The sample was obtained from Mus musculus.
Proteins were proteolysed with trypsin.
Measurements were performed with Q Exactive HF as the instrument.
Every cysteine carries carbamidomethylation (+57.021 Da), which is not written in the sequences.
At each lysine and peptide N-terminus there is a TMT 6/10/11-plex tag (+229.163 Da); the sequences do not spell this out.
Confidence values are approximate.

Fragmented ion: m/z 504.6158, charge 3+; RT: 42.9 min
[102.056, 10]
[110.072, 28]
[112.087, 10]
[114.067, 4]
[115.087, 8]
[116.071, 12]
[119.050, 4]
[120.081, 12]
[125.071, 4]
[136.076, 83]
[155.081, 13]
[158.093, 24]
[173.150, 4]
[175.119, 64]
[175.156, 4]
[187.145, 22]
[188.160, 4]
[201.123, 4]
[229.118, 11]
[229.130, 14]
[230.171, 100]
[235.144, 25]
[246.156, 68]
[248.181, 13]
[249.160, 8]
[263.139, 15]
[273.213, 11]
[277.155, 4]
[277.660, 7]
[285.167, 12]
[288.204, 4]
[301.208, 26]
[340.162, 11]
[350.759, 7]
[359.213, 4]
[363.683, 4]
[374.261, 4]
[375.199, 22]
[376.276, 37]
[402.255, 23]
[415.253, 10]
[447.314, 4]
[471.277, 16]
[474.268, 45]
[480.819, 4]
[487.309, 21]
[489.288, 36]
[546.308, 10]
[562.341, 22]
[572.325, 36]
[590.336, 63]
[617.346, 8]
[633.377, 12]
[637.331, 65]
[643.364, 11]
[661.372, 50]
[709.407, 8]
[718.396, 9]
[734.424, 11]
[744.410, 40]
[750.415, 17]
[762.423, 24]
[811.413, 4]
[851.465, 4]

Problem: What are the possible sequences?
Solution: ATSTATLYVEAR - 99%

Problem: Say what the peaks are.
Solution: 175.119 (y1); 246.156 (y2); 375.199 (y3); 474.268 (y4); 637.331 (y5); 750.415 (y6); 851.465 (y7); 301.208 (b1); 402.255 (b2); 489.288 (b3); 590.336 (b4); 661.372 (b5); 762.423 (b6); 158.093 (y1-17); 229.130 (y2-17); 471.277 (b3-18); 572.325 (b4-18); 643.364 (b5-18); 744.410 (b6-18); 273.213 (a1); 374.261 (a2); 562.341 (a4); 633.377 (a5); 734.424 (a6); 201.123 (internal VE-28); 229.118 (internal VE); 235.144 (internal YV-28); 249.160 (internal LY-28); 263.139 (internal YV); 277.155 (internal LY); 102.056 (imm E); 112.087 (imm R-17); 136.076 (imm Y); 230.171 (cleaved tag)